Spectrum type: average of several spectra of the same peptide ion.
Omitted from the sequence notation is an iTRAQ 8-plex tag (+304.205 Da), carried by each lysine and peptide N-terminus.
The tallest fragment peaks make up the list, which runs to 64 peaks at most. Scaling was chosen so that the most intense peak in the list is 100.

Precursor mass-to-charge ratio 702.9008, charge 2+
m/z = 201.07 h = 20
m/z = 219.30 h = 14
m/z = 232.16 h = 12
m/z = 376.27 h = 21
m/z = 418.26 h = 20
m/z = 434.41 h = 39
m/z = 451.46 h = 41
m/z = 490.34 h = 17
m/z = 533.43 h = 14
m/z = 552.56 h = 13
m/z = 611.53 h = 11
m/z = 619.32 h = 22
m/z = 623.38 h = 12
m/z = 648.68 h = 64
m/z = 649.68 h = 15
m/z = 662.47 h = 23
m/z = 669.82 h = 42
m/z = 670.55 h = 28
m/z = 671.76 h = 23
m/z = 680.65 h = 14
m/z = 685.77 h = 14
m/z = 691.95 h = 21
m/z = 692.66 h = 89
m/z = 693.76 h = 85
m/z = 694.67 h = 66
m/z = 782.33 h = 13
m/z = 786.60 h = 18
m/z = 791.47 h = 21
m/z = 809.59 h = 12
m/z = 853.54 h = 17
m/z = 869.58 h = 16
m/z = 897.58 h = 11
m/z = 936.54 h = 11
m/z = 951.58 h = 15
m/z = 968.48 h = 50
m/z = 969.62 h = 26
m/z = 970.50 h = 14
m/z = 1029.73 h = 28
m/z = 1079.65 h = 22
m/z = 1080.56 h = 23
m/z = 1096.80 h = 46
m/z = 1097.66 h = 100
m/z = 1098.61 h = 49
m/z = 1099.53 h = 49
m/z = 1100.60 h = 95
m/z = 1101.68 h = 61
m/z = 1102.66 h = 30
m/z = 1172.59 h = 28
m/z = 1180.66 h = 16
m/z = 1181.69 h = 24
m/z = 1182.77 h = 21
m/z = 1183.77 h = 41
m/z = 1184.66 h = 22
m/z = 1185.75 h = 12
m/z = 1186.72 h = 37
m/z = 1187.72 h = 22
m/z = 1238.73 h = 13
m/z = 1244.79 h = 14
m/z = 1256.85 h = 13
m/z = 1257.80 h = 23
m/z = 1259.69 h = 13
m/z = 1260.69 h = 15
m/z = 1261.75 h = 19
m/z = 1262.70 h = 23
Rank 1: ANEYATK, secure
Modifications: only the fixed ones
Chemical formula: C48[13C]14H101N15[15N]2O19
Theoretical neutral mass: 1403.7870 Da
From protein: Formate dehydrogenase, chloroplastic/mitochondrial (FDH1, Q9S7E4)
Order not shown by the fragments: none
Fragment matches:
m/z = 201.07 h = 20 label = n/a
m/z = 219.30 h = 14 label = n/a
m/z = 232.16 h = 12 label = n/a
m/z = 376.27 h = 21 label = b1
m/z = 418.26 h = 20 label = n/a
m/z = 434.41 h = 39 label = n/a
m/z = 451.46 h = 41 label = y1
m/z = 490.34 h = 17 label = b2
m/z = 533.43 h = 14 label = n/a
m/z = 552.56 h = 13 label = y2
m/z = 611.53 h = 11 label = n/a
m/z = 619.32 h = 22 label = b3
m/z = 623.38 h = 12 label = y3
m/z = 648.68 h = 64 label = n/a
m/z = 649.68 h = 15 label = n/a
m/z = 662.47 h = 23 label = n/a
m/z = 669.82 h = 42 label = n/a
m/z = 670.55 h = 28 label = n/a
m/z = 671.76 h = 23 label = n/a
m/z = 680.65 h = 14 label = n/a
m/z = 685.77 h = 14 label = n/a
m/z = 691.95 h = 21 label = n/a
m/z = 692.66 h = 89 label = n/a
m/z = 693.76 h = 85 label = n/a
m/z = 694.67 h = 66 label = n/a
m/z = 782.33 h = 13 label = b4
m/z = 786.60 h = 18 label = y4
m/z = 791.47 h = 21 label = n/a
m/z = 809.59 h = 12 label = n/a
m/z = 853.54 h = 17 label = b5
m/z = 869.58 h = 16 label = n/a
m/z = 897.58 h = 11 label = y5-H2O
m/z = 936.54 h = 11 label = b6-H2O
m/z = 951.58 h = 15 label = n/a
m/z = 968.48 h = 50 label = n/a
m/z = 969.62 h = 26 label = n/a
m/z = 970.50 h = 14 label = n/a
m/z = 1029.73 h = 28 label = y6
m/z = 1079.65 h = 22 label = n/a
m/z = 1080.56 h = 23 label = n/a
m/z = 1096.80 h = 46 label = n/a
m/z = 1097.66 h = 100 label = n/a
m/z = 1098.61 h = 49 label = n/a
m/z = 1099.53 h = 49 label = n/a
m/z = 1100.60 h = 95 label = n/a
m/z = 1101.68 h = 61 label = n/a
m/z = 1102.66 h = 30 label = n/a
m/z = 1172.59 h = 28 label = n/a
m/z = 1180.66 h = 16 label = n/a
m/z = 1181.69 h = 24 label = n/a
m/z = 1182.77 h = 21 label = n/a
m/z = 1183.77 h = 41 label = n/a
m/z = 1184.66 h = 22 label = n/a
m/z = 1185.75 h = 12 label = n/a
m/z = 1186.72 h = 37 label = n/a
m/z = 1187.72 h = 22 label = n/a
m/z = 1238.73 h = 13 label = n/a
m/z = 1244.79 h = 14 label = n/a
m/z = 1256.85 h = 13 label = n/a
m/z = 1257.80 h = 23 label = n/a
m/z = 1259.69 h = 13 label = n/a
m/z = 1260.69 h = 15 label = n/a
m/z = 1261.75 h = 19 label = n/a
m/z = 1262.70 h = 23 label = n/a

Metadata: organism=Arabidopsis thaliana. Fragmentation used: CID. MS2 resolution: low (0.5 m/z tolerance).